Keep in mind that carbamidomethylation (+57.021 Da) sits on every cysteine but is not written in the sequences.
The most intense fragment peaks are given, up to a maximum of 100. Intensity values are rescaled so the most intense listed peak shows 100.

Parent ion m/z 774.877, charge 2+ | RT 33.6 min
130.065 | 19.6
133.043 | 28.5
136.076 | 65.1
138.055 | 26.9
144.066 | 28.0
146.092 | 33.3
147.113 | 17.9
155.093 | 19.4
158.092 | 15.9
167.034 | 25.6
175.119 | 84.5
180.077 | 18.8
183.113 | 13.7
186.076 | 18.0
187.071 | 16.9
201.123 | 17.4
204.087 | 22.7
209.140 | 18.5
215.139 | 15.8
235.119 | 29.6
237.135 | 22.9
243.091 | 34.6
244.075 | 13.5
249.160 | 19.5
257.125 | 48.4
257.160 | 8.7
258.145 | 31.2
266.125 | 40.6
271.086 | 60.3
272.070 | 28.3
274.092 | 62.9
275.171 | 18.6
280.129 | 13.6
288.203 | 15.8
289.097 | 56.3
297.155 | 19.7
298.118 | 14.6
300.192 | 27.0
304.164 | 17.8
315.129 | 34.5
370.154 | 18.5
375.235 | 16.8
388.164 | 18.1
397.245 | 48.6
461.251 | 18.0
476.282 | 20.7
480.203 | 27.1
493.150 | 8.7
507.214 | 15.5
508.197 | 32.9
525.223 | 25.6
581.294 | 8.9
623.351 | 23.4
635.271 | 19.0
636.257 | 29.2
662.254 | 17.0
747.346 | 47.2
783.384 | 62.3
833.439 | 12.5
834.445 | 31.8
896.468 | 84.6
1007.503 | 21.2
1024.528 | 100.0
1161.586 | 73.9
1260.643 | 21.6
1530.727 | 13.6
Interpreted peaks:
133.043	immonium C(cam)
158.092	y1-NH3+
175.119	y1+
183.113	internal-SL-H2O
201.123	internal-SL
209.140	internal-VH-CO
237.135	internal-VH
266.125	internal-HQ
271.086	b2-H2O+
272.070	b2-NH3+
288.203	y2+
289.097	b2+
370.154	b3-H2O+
375.235	y3+
388.164	b3+
476.282	y4+
507.214	b4-H2O+
508.197	b4-NH3+
525.223	b4+
581.294	y9++
623.351	y5+
635.271	b5-H2O+
636.257	b5-NH3+
783.384	y6+
896.468	y7+
1007.503	y8-NH3+
1024.528	y8+
1161.586	y9+
1260.643	y10+
Top candidate: QCVHQLCFTSLR
Match probability: 99%
Next best: -
Mods: only the fixed ones
Elemental formula: C65H105N21O19S2
Backbone bonds with an ion: 10 of 11
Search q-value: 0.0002
Precursor neutral mass: 1547.739 Da

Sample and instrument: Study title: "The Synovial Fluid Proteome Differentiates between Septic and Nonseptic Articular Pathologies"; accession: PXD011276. The sample was prepared from Equus caballus. Experimental condition: material: synovial fluid; health: healthy; collection: post mortem, abattoir; extract: ProteoMiner low-abundance protein enrichment, on-bead tryptic digest. The proteins were cleaved with trypsin. Run on Q Exactive.